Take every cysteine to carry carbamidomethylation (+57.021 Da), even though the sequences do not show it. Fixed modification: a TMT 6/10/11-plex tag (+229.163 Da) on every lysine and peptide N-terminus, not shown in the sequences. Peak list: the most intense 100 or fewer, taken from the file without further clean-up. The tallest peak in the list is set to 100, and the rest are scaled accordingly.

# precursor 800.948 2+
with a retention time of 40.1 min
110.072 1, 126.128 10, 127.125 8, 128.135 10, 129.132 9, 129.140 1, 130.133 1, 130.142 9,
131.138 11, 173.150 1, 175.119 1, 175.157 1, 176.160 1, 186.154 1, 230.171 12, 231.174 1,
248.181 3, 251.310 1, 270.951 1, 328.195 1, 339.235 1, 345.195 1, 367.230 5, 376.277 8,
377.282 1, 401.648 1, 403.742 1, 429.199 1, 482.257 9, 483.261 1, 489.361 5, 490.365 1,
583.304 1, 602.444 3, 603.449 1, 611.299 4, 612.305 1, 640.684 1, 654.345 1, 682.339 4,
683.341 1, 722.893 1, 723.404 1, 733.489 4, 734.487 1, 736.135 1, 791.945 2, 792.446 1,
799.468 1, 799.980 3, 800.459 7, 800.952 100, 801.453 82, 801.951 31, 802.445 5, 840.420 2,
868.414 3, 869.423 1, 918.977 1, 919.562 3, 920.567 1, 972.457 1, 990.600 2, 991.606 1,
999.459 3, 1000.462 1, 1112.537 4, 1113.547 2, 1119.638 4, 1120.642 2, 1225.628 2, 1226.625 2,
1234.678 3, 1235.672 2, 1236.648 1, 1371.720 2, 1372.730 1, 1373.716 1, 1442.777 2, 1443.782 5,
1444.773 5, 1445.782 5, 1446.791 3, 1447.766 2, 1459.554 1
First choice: HDEAWMILK [very high, 99%]
PTMs: only the fixed ones
Molecular formula: C68[13C]8H119N15[15N]2O18S
Calculated mass: 1599.8849 Da
Intensity explained: 88%
Cleavages seen: 8 of 8
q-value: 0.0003
Neutral mass: 1599.881 Da
Explained peaks: 110.072: imm H, 126.128: reporter, 127.125: reporter, 128.135: reporter, 129.132: reporter, 129.140: reporter, 130.133: reporter, 130.142: reporter, 131.138: reporter, 230.171: whole tag, 231.174: whole tag M+1, 339.235: a1, 367.230: b1, 376.277: y1, 377.282: y1 M+1, 482.257: b2, 483.261: b2 M+1, 489.361: y2, 490.365: y2 M+1, 583.304: a3, 602.444: y3, 603.449: y3 M+1, 611.299: b3, 612.305: b3 M+1, 654.345: a4, 682.339: b4, 683.341: b4 M+1, 733.489: y4, 734.487: y4 M+1, 791.945: precursor-H2O^2, 792.446: precursor-H2O^2 M+1, 800.952: precursor^2, 801.453: precursor^2 M+1, 801.951: precursor^2 M+2, 802.445: precursor^2 M+3, 840.420: a5, 868.414: b5, 869.423: b5 M+1, 919.562: y5, 920.567: y5 M+1, 990.600: y6, 991.606: y6 M+1, 999.459: b6, 1000.462: b6 M+1, 1112.537: b7, 1113.547: b7 M+1, 1119.638: y7, 1120.642: y7 M+1, 1225.628: b8, 1226.625: b8 M+1, 1234.678: y8, 1235.672: y8 M+1

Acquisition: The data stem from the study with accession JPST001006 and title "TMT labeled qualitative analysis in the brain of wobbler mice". Material from Mus musculus was analysed. Conditions of this sample: material: brain; tmt mix: wobbler and wild type; fraction: 12. Proteins were cut into peptides with trypsin. Measured on Q Exactive.